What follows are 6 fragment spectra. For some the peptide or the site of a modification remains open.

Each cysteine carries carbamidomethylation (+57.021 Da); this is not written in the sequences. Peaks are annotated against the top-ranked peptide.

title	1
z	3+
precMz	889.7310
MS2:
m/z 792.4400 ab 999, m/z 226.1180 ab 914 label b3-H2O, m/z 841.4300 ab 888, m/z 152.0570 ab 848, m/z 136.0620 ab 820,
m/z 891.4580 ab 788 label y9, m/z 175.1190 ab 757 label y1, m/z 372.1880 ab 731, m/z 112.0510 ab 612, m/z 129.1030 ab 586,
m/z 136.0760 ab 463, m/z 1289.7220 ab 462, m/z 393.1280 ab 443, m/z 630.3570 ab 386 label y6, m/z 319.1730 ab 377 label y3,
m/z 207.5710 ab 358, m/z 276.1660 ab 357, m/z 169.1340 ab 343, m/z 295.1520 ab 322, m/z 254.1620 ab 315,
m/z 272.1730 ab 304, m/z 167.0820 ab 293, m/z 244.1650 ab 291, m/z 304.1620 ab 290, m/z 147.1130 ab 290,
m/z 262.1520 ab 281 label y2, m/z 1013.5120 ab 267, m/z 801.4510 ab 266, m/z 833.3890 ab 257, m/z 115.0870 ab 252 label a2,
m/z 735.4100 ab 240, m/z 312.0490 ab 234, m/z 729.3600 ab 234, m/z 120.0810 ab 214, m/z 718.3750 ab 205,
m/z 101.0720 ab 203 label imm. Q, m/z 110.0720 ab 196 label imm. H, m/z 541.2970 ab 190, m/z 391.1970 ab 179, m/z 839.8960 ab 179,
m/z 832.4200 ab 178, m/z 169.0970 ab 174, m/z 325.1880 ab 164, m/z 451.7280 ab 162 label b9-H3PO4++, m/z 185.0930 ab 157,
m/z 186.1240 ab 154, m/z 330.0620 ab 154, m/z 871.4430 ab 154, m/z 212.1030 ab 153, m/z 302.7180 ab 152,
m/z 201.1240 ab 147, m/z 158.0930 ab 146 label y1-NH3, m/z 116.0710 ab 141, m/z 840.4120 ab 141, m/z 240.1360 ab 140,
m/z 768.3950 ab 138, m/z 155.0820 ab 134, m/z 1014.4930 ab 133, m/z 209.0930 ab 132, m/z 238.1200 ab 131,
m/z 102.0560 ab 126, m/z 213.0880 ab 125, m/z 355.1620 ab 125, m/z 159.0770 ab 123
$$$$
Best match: AATTLHHS[Phospho]TVVDQAS[Phospho]PSSSPTIGSR
How sure: 0.30
Alternatives: AAT[Phospho]TLHHSTVVDQAS[Phospho]PSSSPTIGSR (0.20); AATTLHHST[Phospho]VVDQAS[Phospho]PSSSPTIGSR (0.20); AATT[Phospho]LHHSTVVDQAS[Phospho]PSSSPTIGSR (0.15)
The site of the modification is ambiguous.

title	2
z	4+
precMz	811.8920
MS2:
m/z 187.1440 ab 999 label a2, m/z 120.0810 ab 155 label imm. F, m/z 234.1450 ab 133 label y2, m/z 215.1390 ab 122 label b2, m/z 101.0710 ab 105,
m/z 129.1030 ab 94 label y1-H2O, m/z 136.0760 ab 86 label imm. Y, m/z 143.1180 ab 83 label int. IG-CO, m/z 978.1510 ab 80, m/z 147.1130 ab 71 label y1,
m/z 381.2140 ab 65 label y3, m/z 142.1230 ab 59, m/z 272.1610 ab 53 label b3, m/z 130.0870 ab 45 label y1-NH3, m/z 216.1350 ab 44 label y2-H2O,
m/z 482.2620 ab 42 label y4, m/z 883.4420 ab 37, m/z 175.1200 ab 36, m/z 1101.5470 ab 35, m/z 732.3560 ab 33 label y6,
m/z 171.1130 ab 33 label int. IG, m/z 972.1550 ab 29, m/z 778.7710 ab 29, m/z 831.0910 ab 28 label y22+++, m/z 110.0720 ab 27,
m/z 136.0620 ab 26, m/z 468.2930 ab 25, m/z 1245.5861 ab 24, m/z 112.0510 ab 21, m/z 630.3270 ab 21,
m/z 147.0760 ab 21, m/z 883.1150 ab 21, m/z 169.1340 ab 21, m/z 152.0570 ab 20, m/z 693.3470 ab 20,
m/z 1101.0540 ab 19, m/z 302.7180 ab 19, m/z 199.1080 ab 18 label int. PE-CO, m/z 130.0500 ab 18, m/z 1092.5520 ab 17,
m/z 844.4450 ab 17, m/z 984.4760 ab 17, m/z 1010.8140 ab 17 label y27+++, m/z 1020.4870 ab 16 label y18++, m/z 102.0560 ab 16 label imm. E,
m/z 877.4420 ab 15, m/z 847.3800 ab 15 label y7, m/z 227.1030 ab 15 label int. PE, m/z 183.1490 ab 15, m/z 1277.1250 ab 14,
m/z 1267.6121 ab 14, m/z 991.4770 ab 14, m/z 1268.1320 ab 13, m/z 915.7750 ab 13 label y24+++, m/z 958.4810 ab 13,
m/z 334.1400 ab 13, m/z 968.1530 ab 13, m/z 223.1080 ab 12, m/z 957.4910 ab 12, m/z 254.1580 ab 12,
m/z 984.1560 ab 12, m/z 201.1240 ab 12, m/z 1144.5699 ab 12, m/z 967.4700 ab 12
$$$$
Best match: TIGLDSS[Phospho]PVRVPSRVPEEPETADSYTFSK
How sure: 0.65
Alternatives: TIGLDS[Phospho]SPVRVPSRVPEEPETADSYTFSK (0.20)
The site of the modification is ambiguous.

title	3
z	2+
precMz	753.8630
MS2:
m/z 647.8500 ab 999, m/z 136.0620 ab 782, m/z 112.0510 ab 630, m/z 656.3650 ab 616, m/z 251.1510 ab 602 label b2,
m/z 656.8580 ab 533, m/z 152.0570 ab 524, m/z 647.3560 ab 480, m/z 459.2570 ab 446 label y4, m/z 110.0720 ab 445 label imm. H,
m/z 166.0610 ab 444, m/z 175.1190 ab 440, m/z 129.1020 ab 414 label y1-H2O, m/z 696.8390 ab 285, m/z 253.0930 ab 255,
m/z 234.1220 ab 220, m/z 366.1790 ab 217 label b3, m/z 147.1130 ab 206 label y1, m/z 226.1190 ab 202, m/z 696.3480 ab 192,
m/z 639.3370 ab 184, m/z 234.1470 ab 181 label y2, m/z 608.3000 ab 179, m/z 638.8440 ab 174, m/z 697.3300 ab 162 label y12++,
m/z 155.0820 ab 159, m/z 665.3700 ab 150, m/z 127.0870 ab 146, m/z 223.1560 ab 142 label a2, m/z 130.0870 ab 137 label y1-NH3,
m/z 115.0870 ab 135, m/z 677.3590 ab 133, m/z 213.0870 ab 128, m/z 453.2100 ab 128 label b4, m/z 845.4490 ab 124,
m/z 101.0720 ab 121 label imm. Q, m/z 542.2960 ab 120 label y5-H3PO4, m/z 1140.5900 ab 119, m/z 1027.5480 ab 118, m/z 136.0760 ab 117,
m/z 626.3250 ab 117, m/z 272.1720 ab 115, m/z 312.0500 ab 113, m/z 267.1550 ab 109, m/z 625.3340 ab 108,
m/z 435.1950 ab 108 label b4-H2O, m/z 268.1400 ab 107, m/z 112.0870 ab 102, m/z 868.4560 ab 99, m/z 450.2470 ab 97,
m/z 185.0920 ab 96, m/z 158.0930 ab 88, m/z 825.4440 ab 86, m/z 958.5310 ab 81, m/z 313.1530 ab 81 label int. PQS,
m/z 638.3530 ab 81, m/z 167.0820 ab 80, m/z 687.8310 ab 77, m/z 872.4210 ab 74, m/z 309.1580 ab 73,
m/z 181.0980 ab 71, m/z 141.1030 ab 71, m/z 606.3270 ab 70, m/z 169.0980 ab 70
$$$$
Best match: IHDSITVTT[Phospho]PQSK
How sure: 0.60
Alternatives: IHDSIT[Phospho]VTTPQSK (0.25); IHDSITVT[Phospho]TPQSK (0.05); IHDS[Phospho]ITVTTPQSK (0.05)
The site of the modification is ambiguous.

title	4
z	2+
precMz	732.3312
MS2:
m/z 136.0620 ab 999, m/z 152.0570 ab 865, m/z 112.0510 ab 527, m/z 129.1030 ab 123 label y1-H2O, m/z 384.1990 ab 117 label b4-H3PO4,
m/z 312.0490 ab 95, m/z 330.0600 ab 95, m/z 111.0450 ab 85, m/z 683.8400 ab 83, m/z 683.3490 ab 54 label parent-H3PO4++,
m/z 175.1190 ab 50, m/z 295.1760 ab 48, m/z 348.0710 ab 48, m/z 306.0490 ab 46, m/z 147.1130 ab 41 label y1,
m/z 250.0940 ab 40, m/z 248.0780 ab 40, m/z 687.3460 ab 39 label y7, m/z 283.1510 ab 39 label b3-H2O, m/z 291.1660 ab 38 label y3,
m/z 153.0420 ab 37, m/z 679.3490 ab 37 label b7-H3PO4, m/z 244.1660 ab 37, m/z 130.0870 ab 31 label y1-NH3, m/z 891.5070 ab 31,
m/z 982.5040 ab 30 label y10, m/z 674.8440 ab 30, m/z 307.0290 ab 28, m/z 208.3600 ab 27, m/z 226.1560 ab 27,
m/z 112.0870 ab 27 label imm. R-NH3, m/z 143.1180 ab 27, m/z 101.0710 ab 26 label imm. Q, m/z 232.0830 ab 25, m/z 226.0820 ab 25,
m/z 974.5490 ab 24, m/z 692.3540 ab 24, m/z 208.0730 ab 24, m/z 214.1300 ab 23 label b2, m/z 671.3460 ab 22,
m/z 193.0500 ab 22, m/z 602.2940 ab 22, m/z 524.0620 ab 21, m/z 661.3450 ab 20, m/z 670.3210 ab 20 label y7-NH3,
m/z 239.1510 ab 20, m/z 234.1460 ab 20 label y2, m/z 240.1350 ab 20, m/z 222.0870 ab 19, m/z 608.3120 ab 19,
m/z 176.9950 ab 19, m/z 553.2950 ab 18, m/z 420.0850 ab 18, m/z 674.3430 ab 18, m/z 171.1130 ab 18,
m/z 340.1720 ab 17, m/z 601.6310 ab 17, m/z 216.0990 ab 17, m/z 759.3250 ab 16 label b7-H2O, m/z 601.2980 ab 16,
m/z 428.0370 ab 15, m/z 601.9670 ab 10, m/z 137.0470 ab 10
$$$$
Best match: RGST[Phospho]PPTPGQNGSK
How sure: 0.55
Alternatives: RGS[Phospho]TPPTPGQNGSK (0.35)
The site of the modification is ambiguous.

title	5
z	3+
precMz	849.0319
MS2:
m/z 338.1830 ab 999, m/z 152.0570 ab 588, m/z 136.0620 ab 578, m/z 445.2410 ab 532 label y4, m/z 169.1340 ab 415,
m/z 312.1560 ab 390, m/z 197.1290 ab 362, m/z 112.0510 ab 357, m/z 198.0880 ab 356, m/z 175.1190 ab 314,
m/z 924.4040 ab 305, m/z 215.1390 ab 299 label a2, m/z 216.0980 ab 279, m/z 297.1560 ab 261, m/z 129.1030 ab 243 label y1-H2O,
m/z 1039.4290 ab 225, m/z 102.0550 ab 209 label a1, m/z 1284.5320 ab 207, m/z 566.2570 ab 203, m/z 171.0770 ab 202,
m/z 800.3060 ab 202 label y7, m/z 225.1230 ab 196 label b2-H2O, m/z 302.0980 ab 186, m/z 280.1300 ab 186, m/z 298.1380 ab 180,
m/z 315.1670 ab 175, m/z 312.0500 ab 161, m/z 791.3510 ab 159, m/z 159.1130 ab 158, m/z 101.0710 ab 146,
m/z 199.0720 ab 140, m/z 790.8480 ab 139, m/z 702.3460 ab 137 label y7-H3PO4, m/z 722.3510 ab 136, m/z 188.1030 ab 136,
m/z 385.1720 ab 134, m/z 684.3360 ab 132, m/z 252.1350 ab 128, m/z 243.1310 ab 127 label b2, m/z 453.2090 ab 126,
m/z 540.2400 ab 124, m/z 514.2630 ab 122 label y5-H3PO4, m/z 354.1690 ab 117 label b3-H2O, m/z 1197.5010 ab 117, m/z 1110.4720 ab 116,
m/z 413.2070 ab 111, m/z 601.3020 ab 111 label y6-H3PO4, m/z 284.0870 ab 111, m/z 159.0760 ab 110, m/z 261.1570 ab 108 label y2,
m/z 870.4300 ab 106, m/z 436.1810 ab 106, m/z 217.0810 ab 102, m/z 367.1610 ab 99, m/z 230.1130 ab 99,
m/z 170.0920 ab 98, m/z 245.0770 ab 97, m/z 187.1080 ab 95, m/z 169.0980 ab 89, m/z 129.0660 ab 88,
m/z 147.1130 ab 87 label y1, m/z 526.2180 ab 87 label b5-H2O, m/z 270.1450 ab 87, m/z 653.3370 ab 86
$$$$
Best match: ELEGDEAGTGTPVDTSSVTSS[Phospho]PSNK
How sure: 0.85
Calculated mass: 2544.0752 Da | Explained intensity: 20%

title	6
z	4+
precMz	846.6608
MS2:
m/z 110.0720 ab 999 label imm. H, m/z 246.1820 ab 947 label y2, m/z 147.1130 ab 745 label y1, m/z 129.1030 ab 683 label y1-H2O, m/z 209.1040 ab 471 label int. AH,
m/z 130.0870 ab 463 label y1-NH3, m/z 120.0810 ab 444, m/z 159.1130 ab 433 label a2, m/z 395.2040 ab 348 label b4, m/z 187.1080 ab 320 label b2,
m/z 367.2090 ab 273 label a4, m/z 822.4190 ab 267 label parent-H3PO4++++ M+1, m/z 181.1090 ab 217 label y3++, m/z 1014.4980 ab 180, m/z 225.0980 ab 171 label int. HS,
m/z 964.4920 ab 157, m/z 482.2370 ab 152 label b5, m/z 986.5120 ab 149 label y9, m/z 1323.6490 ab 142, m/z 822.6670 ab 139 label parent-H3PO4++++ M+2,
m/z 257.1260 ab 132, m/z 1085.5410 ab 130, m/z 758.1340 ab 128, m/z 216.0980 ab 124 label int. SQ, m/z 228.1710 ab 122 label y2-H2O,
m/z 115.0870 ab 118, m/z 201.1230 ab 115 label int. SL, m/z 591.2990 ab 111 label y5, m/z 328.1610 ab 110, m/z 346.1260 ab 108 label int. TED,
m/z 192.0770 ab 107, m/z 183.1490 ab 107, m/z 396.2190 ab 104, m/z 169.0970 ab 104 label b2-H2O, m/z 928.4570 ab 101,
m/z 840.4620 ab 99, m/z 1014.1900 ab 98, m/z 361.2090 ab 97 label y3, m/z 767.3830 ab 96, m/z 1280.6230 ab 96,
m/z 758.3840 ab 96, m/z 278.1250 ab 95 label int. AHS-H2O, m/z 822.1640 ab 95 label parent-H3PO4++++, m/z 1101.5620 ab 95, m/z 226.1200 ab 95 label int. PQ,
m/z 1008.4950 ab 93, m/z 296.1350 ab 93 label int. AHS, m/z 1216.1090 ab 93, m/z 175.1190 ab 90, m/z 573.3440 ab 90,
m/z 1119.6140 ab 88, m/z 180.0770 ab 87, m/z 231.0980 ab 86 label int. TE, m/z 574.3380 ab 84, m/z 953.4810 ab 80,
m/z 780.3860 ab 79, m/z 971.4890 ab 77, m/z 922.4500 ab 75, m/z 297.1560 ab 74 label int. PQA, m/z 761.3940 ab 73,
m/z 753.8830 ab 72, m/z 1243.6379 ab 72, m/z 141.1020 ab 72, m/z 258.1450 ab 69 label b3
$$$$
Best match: SVAHSQT[Phospho]EAGSLIAERPRPESNPQAVTEDVK
How sure: 0.45
Alternatives: SVAHSQTEAGS[Phospho]LIAERPRPESNPQAVTEDVK (0.25); SVAHSQTEAGSLIAERPRPES[Phospho]NPQAVTEDVK (0.15)
The site of the modification is ambiguous.

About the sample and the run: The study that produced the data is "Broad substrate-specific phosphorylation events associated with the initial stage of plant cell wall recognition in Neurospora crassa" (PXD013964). The sample is from Neurospora crassa. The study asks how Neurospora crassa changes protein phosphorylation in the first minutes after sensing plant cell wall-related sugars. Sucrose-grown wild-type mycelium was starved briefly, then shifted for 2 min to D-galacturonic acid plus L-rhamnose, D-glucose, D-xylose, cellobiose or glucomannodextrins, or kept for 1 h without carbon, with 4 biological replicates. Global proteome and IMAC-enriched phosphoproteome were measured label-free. Proteolysis was carried out with trypsin. The peptides were measured on Q Exactive.